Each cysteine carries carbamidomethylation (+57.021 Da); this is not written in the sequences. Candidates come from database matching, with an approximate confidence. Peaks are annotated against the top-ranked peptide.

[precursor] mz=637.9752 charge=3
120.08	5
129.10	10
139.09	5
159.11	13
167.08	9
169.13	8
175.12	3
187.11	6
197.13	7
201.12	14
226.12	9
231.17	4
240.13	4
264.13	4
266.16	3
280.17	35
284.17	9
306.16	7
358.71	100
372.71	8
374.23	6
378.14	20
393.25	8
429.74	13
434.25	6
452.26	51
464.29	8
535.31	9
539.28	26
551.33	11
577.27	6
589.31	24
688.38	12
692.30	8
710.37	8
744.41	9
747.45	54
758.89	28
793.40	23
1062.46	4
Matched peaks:
129.10: y1-H2O
167.08: b2-H3PO4
169.13: internal-PV-CO
197.13: internal-PV
226.12: internal-PQ
266.16: y2-H2O
280.17: b3-H3PO4
284.17: y2
306.16: internal-PAH
374.23: y7^2
378.14: b3
393.25: b4-H3PO4
429.74: y8-NH3^2
434.25: y4-H2O
452.26: y4
464.29: b5-H3PO4
535.31: y10^2
551.33: y5
747.45: y7
What it could be:
1) S(ph)PLLAGGS(ph)PPQPVVPAHK 0.99
Chemical formula: C80H132N22O28P2 | Precursor mass error: -1.0 ppm | Share of listed intensity explained: 47% | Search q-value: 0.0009 | Protein's organism: Homo sapiens

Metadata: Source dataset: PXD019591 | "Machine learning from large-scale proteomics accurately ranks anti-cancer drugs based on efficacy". This sample is of Homo sapiens origin. Experimental condition: material: cancer cell line. Digestion was done with trypsin. Spectra were acquired on Q Exactive Plus.